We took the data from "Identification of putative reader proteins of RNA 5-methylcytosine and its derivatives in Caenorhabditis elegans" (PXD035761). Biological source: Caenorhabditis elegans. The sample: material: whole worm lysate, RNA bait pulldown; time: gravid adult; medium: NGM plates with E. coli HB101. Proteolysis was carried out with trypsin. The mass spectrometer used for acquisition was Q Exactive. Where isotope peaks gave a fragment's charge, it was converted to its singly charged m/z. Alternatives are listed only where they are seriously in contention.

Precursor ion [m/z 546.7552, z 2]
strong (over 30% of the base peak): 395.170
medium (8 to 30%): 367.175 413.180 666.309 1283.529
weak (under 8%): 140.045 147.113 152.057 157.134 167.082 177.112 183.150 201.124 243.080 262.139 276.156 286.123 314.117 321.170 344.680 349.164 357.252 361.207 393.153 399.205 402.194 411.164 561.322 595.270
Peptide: (-17.03)-QMAIAGDFEK - 99%
Elemental formula: C48H73N11O16S
Mass error: +0.1 ppm
Bonds covered: 6 of 9
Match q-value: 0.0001
From protein: Aspartate--tRNA ligase, cytoplasmic (dars-1, Q03577)
Observed mass: 1091.496 Da
Order not shown by the fragments: Q1-M2, G6-F8
Peaks accounted for: y6 666.309, y1 147.113, y5 595.270, b3 314.117, b2 243.080, a3 286.123, y2 276.156